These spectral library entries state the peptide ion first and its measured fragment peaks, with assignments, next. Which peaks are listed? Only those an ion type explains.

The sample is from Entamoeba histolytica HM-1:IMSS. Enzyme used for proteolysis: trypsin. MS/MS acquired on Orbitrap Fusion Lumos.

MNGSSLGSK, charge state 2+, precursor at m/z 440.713
101.11; 18 = imm(K)
104.05; 95 = imm(M)
129.10; 100 = y1-H2O+
130.09; 52 = y1-NH3+
147.11; 86 = y1+
234.15; 35 = y2+
291.17; 28 = y3+
635.33; 37 = y7+
731.37; 22 = y8-H2O+
749.38; 41 = y8+
Match probability: 99%